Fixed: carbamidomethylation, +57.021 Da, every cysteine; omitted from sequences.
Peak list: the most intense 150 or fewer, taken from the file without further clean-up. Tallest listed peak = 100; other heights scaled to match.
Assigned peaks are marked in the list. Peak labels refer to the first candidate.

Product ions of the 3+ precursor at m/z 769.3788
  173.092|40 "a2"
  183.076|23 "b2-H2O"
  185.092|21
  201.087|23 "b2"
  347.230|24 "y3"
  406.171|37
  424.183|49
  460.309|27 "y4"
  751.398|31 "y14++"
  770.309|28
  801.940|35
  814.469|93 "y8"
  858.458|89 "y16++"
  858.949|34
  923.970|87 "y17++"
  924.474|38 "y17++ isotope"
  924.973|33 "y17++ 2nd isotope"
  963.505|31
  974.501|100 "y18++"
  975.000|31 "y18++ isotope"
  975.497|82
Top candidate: EAGTTMDVCASQLKPAADILSK, 90%
Mods: only the fixed ones
Elemental formula: C96H164N26O35S2
Calculated mass: 2305.1294 Da
Error: -6.4 ppm
Matched intensity: 67%
Measured neutral mass: 2305.115 Da
Order not fixed by the main ion series: E1-A2, G3-T4, D7-V8, C9-K14, P15-D18, L20-K22

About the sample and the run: Sample details: organism: Thalassiosira pseudonana; strain: CCMP1335; material: whole cells; treatment: zinc added (no cobalt); time: log phase; medium: EDTA-buffered trace metal seawater medium. Proteins were subjected to digestion with trypsin. Measurements were performed with Q Exactive as the instrument.